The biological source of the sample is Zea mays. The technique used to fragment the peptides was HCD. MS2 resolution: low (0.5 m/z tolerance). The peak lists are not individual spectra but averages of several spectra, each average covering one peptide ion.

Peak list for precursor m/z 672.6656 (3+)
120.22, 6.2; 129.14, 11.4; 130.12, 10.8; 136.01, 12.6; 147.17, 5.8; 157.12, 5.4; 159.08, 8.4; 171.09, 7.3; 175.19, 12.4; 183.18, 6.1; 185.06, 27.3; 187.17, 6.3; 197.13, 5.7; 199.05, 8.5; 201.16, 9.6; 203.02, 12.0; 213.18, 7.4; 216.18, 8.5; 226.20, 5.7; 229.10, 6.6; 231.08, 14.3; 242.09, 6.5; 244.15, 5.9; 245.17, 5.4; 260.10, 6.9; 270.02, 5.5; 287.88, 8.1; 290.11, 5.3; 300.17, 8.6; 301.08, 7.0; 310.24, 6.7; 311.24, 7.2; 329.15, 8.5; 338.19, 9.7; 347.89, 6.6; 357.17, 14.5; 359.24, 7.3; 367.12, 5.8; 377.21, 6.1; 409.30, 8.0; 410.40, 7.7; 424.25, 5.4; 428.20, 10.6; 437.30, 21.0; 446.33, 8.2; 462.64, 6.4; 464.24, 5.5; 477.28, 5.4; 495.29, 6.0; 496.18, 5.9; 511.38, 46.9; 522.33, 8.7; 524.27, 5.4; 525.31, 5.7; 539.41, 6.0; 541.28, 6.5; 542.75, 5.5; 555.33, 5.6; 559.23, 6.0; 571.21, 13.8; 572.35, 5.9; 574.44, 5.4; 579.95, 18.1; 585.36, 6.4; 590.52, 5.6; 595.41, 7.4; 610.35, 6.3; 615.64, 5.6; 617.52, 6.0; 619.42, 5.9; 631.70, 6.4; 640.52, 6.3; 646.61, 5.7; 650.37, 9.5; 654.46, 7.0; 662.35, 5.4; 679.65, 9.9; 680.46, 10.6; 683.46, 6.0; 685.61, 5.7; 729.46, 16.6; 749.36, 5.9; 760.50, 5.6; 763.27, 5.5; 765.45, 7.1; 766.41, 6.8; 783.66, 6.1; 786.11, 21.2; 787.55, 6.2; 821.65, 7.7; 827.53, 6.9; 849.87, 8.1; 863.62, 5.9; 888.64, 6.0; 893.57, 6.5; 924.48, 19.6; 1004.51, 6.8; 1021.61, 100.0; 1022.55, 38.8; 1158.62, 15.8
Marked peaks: 175.19 y1, 437.30 y3, 680.46 y6, 827.53 y7, 924.48 y8, 1021.61 y9, 511.38 y9++, 1158.62 y10, 579.95 y10++, 729.46 y13++, 786.11 y14++, 821.65 y15++, 849.87 y16++, 893.57 y17++, 231.08 b2, 446.33 b5, 559.23 b6, 157.12 y1-H2O, 662.35 y6-H2O, 300.17 b3-H2O, 357.17 b4-H2O, 428.20 b5-H2O, 541.28 b6-H2O, 203.02 a2, 290.11 a3, 120.22 Imm-F, 136.01 Imm-Y, 1022.55 y9 iso1
Best candidate: DDSGALVTVHPPFAGDYVR 0.99
Molecular formula: C90H134N24O29; Cleavages seen: 12 of 18